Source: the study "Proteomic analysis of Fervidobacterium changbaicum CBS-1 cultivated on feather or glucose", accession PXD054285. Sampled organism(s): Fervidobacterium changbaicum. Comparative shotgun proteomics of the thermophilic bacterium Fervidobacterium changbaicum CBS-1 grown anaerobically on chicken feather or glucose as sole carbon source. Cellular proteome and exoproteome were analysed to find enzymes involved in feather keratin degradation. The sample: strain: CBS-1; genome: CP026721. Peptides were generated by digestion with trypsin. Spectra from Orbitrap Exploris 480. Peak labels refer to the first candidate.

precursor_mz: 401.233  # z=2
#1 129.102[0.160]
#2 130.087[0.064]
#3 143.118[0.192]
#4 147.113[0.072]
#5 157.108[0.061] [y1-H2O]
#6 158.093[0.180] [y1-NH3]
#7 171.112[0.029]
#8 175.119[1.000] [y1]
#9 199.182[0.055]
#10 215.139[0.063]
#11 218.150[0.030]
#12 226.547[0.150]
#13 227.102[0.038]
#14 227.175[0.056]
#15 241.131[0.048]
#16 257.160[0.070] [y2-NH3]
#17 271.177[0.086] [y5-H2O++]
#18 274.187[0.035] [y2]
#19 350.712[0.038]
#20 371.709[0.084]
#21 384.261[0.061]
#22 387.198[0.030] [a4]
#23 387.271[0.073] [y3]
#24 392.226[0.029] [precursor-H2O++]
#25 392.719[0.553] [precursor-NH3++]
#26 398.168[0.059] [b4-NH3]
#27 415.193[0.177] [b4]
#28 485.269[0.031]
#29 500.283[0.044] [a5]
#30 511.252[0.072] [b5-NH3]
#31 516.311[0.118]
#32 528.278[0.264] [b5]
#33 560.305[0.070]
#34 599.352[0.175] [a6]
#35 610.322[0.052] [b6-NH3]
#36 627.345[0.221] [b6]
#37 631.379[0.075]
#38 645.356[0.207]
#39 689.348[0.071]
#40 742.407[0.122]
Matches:
  QNTAIVR: moderate
Neutral mass: 800.451 Da